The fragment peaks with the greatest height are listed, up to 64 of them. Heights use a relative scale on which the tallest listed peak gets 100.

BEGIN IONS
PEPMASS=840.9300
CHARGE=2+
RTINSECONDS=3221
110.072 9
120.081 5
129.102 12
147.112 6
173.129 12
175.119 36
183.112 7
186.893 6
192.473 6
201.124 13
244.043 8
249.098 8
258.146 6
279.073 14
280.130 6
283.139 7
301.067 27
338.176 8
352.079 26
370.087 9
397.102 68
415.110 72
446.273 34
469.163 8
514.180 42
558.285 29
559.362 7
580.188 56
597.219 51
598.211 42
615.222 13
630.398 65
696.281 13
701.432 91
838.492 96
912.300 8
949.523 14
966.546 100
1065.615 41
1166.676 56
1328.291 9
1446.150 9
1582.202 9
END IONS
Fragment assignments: Imm-H 110.07 | int VT-CO 173.13 | y1 175.12 | int VT-H2O 183.11 | int VT 201.12 | y4 446.27 | y5 559.36 | y6 630.40 | y7 701.43 | y8 838.49 | y9-NH3 949.52 | y9 966.55 | y10 1065.62 | y11 1166.68
Peptide: EDGNVTVQHAALSALR (fairly high)
Modified residues: none | Chemical formula: C70H117N23O25 | Calculated mass: 1679.8591 Da | Mass error: -8.1 ppm | Share of listed intensity explained: 50% | Bond coverage: 9 of 15 | From protein: Rap1 GTPase-GDP dissociation stimulator 1 (RAP1GDS1, P52306) | Position in protein: 371-386 | Order not shown by the fragments: E1-V5, S13-L15

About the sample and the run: Taxon: Homo sapiens. Which fragmentation method? HCD.